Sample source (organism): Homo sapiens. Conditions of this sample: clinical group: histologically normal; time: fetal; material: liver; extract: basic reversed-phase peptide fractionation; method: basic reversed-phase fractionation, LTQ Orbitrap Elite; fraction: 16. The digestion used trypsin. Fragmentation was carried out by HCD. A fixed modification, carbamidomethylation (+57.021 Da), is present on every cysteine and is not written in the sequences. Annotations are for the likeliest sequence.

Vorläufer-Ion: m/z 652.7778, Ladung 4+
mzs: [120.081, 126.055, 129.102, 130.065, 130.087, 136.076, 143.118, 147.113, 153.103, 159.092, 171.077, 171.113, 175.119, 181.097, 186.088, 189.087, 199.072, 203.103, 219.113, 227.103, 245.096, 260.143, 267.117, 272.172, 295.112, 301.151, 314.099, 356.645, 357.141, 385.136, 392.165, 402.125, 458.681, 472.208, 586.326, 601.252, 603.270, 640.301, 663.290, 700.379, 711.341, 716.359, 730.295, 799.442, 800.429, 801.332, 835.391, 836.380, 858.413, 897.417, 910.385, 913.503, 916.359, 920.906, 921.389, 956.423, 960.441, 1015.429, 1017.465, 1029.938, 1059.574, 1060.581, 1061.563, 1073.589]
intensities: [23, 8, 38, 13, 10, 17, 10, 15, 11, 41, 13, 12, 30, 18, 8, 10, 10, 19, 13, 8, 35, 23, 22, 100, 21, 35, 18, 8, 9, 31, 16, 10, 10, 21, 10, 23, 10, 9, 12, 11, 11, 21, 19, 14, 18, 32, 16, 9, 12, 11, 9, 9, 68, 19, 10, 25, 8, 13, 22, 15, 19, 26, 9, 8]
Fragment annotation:
175.119,y1
472.208,y3
601.252,y4
730.295,y5
801.332,y6
916.359,y7
458.681,y7++
1015.429,y8
920.906,y15++
956.423,y16++
356.645,y5-H2O++
357.141,y5-NH3++
392.165,y6-H2O++
199.072,b2-H2O
314.099,b3-H2O
385.136,b4-H2O
189.087,a2
120.081,F immonium
159.092,W immonium
Hits: {"ESDAM(+15.99)FAAERAPDWVDAEECHR": 0.90}
Theoretical neutral mass: 2607.0755 Da
Error: +2.5 ppm
Intensity explained: 36%
Bond coverage: 9 of 21
Organism: Homo sapiens
Observed mass: 2607.082 Da